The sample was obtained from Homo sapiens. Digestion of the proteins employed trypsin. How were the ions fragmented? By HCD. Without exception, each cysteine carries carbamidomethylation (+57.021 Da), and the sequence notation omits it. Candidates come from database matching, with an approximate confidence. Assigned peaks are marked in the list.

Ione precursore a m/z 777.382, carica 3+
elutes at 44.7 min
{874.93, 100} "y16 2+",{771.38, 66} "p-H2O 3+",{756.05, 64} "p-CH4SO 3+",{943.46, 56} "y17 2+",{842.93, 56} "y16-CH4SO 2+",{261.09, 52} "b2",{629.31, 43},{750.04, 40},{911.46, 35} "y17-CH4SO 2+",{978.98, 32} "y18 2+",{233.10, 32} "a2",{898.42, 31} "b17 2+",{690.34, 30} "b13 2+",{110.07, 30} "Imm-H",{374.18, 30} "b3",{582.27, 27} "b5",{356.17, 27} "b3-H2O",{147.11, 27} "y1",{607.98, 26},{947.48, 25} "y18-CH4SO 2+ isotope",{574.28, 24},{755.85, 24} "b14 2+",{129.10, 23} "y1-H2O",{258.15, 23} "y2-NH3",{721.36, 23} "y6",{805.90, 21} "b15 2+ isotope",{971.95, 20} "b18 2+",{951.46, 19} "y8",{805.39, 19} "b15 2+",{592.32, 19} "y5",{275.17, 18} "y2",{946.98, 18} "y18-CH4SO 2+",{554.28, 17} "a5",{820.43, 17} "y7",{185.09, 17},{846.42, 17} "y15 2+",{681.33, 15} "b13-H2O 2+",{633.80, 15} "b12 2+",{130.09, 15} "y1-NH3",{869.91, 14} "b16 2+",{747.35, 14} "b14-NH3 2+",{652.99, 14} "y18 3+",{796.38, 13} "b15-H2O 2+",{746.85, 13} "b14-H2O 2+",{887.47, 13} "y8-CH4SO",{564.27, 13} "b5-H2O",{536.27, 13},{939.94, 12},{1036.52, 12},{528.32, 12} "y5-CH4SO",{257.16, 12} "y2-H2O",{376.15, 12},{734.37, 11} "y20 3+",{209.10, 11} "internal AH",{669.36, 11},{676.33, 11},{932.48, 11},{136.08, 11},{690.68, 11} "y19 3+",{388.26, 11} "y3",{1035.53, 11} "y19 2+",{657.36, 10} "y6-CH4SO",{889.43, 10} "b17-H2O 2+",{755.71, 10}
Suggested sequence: EMLAHGGGREPMLMVEGM[Oxidation]LQK (high)
Modified residues: oxidation on M18; Molecular formula: C97H164N28O30S4; Matched intensity: 83%; Source protein: Mitochondrial intermediate peptidase (MIPEP, Q99797); Residues: 666-686; Taxon: Homo sapiens; Neutral mass: 2329.124 Da; Residues the ladder does not order: G7-M12